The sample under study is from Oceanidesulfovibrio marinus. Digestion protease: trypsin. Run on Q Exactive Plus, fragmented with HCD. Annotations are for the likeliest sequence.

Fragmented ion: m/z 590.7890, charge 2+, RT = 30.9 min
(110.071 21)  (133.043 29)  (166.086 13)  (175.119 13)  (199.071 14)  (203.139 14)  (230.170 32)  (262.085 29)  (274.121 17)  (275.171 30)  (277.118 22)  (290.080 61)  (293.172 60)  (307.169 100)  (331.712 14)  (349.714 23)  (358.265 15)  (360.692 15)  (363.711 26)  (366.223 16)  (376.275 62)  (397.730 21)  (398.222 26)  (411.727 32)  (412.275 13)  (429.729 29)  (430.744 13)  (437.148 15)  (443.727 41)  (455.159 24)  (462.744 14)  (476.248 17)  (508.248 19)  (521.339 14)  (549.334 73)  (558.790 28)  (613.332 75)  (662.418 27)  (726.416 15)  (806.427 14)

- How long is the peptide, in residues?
  Number of residues: 7.

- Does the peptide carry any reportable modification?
  Yes. The peptide carries the following: a TMT 6/10/11-plex tag on the N-terminus, oxidation on M1 and carbamidomethylation on C5.

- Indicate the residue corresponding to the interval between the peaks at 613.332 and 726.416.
  That is a gap of 113.084, so it matches leucine or isoleucine (L/I) (residue mass 113.084).

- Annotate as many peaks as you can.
  166.086 = y1 +F | 455.159 = y3 +C(+57.02)E | 613.332 = b3 +(+229.16)-M(+15.99)VH | 726.416 = b4 +I | 363.711 = b4^2 | 443.727 = b5^2 +C(+57.02) | 508.248 = b6^2 +E | 277.118 = y2-18 | 437.148 = y3-18 | 412.275 = b2-64 | 549.334 = b3-64 | 662.418 = b4-64 | 558.790 = parent-64^2 | 110.071 = imm. H | 133.043 = imm. C(cam) | 230.170 = cleaved tag

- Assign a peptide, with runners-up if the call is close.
    (+229.16)-M(+15.99)VHIC(+57.02)EF (0.90)

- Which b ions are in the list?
  b3, b4, b5 and b6.

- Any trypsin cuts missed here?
  No site was missed.

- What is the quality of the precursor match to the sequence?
  With a calculated m/z of 590.7882, the error comes to +1.3 ppm.